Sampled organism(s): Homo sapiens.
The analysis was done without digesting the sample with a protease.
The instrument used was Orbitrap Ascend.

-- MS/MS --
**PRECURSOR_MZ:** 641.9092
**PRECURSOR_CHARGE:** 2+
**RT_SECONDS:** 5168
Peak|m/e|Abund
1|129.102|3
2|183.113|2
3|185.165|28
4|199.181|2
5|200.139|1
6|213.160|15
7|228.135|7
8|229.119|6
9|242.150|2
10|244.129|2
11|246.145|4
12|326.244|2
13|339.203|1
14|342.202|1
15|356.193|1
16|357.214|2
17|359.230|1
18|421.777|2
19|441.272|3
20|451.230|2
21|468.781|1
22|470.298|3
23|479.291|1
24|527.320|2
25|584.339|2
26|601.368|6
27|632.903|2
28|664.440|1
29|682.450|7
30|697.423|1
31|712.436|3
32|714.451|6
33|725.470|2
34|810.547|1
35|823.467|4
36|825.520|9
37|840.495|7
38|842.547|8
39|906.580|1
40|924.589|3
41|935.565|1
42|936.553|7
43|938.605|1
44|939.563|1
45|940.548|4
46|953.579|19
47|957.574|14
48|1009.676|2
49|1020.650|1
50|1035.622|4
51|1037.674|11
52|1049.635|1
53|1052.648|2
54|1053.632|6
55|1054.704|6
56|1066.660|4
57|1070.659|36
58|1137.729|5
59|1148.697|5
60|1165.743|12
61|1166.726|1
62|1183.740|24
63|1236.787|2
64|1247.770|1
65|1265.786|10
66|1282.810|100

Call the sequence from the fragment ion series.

Precursor m/z 641.9092 at 2+ works out to 1281.804 Da neutral mass.

Take water plus a proton (19.018) as the start and read the y series from the C-terminus:
y2 246.145: +227.127 = a gap that fits A + R, or L/I + N, or Q + V (order open)
y3 359.230: +113.085 = L/I
y5 601.368: +242.138 = a gap that fits E + L/I, or K + N (order open)
y6 714.451: +113.083 = L/I
y7 842.547: +128.096 = K
y8 957.574: +115.027 = D
y9 1070.659: +113.085 = L/I
y10 1183.740: +113.081 = L/I
Gap between the last y ion and the whole peptide (MH+): 99.07 = V

We read the b series from the N-terminus, starting from a proton (1.007):
b2 213.160: +212.153 = a gap that fits L/I + V (order open)
b3 326.244: +113.084 = L/I
b4 441.272: +115.028 = D
b6 682.450: +241.178 = a gap that fits K + L/I (order open)
b7 810.547: +128.097 = K
b8 924.589: +114.042 = N
b9 1037.674: +113.085 = L/I
From the end of the b ladder to the whole peptide (MH+, less water): 227.13 = a gap that fits A + R, or L/I + N, or Q + V (order open)

Sequence with mass gaps: VLLDKLKNL<227.127>. Read L as L or I.

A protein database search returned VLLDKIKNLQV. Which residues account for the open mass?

227.127 Da is QV, whose residues add up to 227.127.
Its calculated mass is 1281.802 Da, and the precursor gives 1281.804.

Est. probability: 0.99
Annotated peaks: {"246.145": "y2", "359.230": "y3", "601.368": "y5", "714.451": "y6", "842.547": "y7", "421.777": "y7^2", "957.574": "y8", "479.291": "y8^2", "1070.659": "y9", "1183.740": "y10", "213.160": "b2", "326.244": "b3", "441.272": "b4", "682.450": "b6", "810.547": "b7", "924.589": "b8", "1037.674": "b9", "228.135": "y2-H2O", "229.119": "y2-NH3", "342.202": "y3-NH3", "584.339": "y5-NH3", "697.423": "y6-NH3", "825.520": "y7-NH3", "939.563": "y8-H2O", "940.548": "y8-NH3", "1052.648": "y9-H2O", "1053.632": "y9-NH3", "527.320": "y9-NH3^2", "1166.726": "y10-NH3", "664.440": "b6-H2O", "906.580": "b8-H2O", "1020.650": "b9-NH3", "1148.697": "b10-NH3", "185.165": "a2", "1009.676": "a9", "632.903": "p-H2O^2", "1282.810": "p", "242.150": "LQ internal", "244.129": "DK internal", "356.193": "NLQ internal", "357.214": "LDK internal", "470.298": "LLDK internal"}